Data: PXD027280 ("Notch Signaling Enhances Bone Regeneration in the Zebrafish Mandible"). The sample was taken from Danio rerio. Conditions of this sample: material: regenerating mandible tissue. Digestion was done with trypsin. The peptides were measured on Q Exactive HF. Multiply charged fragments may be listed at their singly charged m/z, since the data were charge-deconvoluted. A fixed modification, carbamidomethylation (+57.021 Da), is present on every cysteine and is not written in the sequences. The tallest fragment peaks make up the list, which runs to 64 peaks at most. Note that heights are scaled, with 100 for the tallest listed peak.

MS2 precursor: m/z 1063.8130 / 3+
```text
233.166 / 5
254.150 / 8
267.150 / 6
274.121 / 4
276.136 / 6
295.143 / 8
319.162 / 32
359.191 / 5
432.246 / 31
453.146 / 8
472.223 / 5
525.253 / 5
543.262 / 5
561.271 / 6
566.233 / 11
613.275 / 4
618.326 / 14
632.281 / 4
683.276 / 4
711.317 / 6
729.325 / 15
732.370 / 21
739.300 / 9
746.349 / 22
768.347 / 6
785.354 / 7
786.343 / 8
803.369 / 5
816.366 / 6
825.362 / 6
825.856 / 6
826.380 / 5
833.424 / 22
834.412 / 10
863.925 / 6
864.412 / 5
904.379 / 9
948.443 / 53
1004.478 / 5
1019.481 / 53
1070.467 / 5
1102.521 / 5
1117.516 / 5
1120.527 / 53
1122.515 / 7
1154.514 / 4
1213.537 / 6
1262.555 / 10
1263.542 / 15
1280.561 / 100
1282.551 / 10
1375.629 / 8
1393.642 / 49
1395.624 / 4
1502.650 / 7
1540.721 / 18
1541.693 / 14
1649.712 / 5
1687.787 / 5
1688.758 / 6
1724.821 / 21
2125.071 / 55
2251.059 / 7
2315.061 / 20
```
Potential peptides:
1. GTLSMANAGPNTN(deam)GSQFFICTADTNWLDGK - favoured
2. GTLSMANAGPN(deam)TNGSQFFICTADTNWLDGK - outside chance
The fragments leave the site open.
Protein match: Peptidyl-prolyl cis-trans isomerase (ppiab, Q6PC53)
Species: Danio rerio
Assignments (best match): 319.162 y3; 432.246 y4; 618.326 y5; 732.370 y6; 833.424 y7; 948.443 y8; 1019.481 y9; 1120.527 y10; 1280.561 y11; 1393.642 y12; 1540.721 y13; 1687.787 y14; 359.191 b4; 561.271 b6; 746.349 b8; 803.369 b9; 1502.650 b16; 1649.712 b17; 1102.521 y10-H2O; 1262.555 y11-H2O; 1263.542 y11-NH3; 1375.629 y12-H2O; 254.150 b3-H2O; 472.223 b5-H2O; 543.262 b6-H2O; 729.325 b8-NH3; 785.354 b9-H2O; 786.343 b9-NH3; 267.150 int. FF-CO; 274.121 int. IC; 276.136 int. QF; 295.143 int. FF